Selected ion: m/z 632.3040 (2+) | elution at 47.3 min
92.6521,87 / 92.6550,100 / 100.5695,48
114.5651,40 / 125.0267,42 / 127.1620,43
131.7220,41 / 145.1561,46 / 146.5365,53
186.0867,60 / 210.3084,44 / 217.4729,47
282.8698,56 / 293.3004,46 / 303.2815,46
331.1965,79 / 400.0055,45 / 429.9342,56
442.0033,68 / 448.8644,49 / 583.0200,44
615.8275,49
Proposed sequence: ANIQM[Oxidation]PFDPSK (prob. 60%)
Precursor neutral mass: 1262.593 Da
Assignments:
92.6521,87 ? / 92.6550,100 ? / 100.5695,48 ?
114.5651,40 ? / 125.0267,42 ? / 127.1620,43 ?
131.7220,41 ? / 145.1561,46 ? / 146.5365,53 ?
186.0867,60 b2 / 210.3084,44 ? / 217.4729,47 ?
282.8698,56 ? / 293.3004,46 ? / 303.2815,46 ?
331.1965,79 y3 / 400.0055,45 ? / 429.9342,56 ?
442.0033,68 ? / 448.8644,49 ? / 583.0200,44 ?
615.8275,49 ?

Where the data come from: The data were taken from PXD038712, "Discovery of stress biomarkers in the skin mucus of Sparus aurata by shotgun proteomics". The sample comes from Sparus aurata. Experimental condition: material: skin mucus; treatment: hypoxia. Protease used: trypsin. Mass spectrometer used: Q Exactive.